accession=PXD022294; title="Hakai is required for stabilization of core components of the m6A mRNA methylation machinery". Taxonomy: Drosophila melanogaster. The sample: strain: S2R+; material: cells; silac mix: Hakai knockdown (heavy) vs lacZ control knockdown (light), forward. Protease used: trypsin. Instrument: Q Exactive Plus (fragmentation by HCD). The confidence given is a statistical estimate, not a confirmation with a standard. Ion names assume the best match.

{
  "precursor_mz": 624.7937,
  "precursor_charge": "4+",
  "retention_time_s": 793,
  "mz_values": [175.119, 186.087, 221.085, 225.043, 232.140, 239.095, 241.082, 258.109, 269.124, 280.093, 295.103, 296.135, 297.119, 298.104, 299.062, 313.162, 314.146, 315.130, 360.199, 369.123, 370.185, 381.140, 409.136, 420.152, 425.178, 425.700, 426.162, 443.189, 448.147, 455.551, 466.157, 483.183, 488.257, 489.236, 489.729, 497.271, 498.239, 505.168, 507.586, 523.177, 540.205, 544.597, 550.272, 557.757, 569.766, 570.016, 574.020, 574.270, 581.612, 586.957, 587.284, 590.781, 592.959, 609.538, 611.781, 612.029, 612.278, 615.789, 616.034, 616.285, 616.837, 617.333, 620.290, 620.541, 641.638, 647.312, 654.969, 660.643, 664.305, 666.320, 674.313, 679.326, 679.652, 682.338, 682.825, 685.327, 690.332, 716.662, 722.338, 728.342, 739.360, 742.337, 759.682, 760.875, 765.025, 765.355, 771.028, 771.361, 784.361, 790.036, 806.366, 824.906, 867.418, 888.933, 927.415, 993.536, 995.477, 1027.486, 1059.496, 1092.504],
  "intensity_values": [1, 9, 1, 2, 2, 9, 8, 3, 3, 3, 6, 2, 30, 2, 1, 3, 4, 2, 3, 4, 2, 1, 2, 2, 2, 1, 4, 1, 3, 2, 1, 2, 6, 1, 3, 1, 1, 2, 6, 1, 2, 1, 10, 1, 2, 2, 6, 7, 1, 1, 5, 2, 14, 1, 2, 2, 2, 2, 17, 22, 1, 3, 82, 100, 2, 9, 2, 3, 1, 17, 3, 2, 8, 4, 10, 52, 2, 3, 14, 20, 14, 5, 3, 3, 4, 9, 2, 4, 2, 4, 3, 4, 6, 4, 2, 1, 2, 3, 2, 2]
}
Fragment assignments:
ion	m/z
y1	175.119
y2	232.140
y3	360.199
y4	488.257
y5^2+	313.162
y6	682.338
y7	739.360
y7^2+	370.185
y8	867.418
y9	995.477
y9^2+	498.239
y11^2+	590.781
y13^2+	682.825
y13^3+	455.551
y14^2+	760.875
y14^3+	507.586
y15^2+	824.906
y15^3+	550.272
y16^2+	888.933
y16^3+	592.959
y17^3+	647.312
y18^3+	666.320
y19^2+	1027.486
y19^3+	685.327
y20^3+	728.342
y21^3+	771.028
y22^3+	790.036
b2	186.087
b3	314.146
b4	443.189
y7-NH3	722.338
y8-NH3^2+	425.700
y9-NH3^2+	489.729
y13-NH3^2+	674.313
b3-H2O	296.135
b3-NH3	297.119
b4-H2O	425.178
b4-NH3	426.162
b5-NH3	483.183
b6-NH3	540.205
b10-H2O^2+	557.757
b14-H2O^2+	742.337
b15-H2O^2+	806.366
b18-H2O^2+	927.415
precursor-H2O^4+	620.290
precursor-NH3^4+	620.541
QE internal	258.109
GQE internal	315.130
y21^3+ M+1	771.361
Candidate peptides:
#1 QGQEGGYQQRPSGQQQGGHQQGR [99%]
Modifications: none
Molecular formula: C99H154N40O37
Theoretical neutral mass: 2495.1399 Da
Mass error: +2.3 ppm
Share of listed intensity explained: 73%
Cleavages seen: 20 of 22
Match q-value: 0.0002
Taxon: Drosophila melanogaster
Neutral mass: 2495.146 Da